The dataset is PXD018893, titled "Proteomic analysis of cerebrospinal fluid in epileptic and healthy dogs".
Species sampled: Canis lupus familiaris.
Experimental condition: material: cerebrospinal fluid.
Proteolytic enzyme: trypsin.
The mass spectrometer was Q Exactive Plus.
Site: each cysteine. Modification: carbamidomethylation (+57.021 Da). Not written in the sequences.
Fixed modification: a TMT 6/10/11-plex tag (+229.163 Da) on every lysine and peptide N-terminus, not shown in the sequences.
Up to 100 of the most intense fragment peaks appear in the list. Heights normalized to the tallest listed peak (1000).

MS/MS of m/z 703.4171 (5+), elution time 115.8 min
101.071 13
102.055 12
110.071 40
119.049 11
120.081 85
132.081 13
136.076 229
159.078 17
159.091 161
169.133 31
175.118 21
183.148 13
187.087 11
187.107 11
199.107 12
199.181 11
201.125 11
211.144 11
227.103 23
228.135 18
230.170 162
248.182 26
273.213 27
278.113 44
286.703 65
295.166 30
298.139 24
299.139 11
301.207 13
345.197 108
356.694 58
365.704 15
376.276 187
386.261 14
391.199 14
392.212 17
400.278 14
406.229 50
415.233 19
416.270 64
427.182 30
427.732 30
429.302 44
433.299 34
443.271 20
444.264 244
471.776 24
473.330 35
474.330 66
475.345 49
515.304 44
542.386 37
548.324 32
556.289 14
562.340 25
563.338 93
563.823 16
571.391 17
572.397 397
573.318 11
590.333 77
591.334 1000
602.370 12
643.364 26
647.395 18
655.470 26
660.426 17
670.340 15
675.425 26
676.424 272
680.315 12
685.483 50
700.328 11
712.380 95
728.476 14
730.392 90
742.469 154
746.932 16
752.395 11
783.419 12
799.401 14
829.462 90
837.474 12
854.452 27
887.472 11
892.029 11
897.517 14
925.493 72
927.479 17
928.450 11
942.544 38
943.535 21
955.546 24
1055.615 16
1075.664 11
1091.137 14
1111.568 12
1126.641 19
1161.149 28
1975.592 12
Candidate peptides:
- AVDQSVLLAKPEAELSAASVYNLLPVK | 0.99
Modified residues: only the fixed ones
Chemical formula: C152[13C]12H273N34[15N]3O46
Theoretical neutral mass: 3512.0474 Da
Backbone bonds with an ion: 17 of 26
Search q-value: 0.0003
Precursor neutral mass: 3512.049 Da
Order not fixed by the main ion series: A9-K10, P11-E14, L15-A17, S19-V20, Y21-L23
Peak identities:
y1 +K: 376.28
y2 +V: 475.35
y3 +P: 572.40
y3^2: 286.70
y4 +L: 685.48
y7 +YNL: 1075.66
b1 +A: 301.21
b2 +V: 400.28
b3 +D: 515.30
b4 +Q: 643.36
b5 +S: 730.39
b6 +V: 829.46
b7 +L: 942.54
b8 +L: 1055.62
b10^2 +AK: 742.47
b14^2: 955.55
b17^2 +LSA: 1091.14
b18^2 +A: 1126.64
b5-H2O: 712.38
b19-H2O^2: 1161.15
a1: 273.21
int(PEA): 298.14
int(YNL): 391.20
int(PEAE): 427.18
int(LAK): 542.39
int(LLAK): 655.47
imm. Q: 101.07
imm. E: 102.06
imm. Y: 136.08
intact tag: 230.17